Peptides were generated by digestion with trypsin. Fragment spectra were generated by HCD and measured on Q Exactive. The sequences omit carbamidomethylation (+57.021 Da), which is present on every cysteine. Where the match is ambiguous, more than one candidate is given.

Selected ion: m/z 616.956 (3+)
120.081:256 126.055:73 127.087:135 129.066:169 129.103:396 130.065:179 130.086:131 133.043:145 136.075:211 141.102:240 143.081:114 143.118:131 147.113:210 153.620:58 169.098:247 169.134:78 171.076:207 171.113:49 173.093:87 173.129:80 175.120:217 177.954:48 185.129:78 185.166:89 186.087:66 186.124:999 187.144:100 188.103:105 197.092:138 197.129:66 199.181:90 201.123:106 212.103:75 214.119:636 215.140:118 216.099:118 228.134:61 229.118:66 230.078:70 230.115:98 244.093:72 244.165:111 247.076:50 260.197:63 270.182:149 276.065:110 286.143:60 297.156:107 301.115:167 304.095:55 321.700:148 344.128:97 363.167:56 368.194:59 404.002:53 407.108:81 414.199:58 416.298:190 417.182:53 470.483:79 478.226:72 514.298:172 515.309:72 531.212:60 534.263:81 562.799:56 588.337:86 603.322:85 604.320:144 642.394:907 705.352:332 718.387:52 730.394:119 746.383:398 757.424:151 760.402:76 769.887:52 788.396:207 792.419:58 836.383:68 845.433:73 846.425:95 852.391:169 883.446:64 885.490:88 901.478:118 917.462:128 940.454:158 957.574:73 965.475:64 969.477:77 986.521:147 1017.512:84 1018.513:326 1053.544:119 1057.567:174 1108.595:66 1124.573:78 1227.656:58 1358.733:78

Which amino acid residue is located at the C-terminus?
It is lysine (K).

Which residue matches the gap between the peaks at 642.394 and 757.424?
Spacing 115.030 -> aspartate (D), residue mass 115.027.

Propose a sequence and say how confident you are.
NTCDMGIATQDPELRK - 99%

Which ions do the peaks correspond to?
y1 = 147.113, y3 = 416.298, y5 = 642.394, y5++ = 321.700, y6 = 757.424, y7 = 885.490, y8 = 986.521, y9 = 1057.567, y11 = 1227.656, b2 = 216.099, y1-H2O = 129.103, y1-NH3 = 130.086, a2 = 188.103, imm C(cam) = 133.043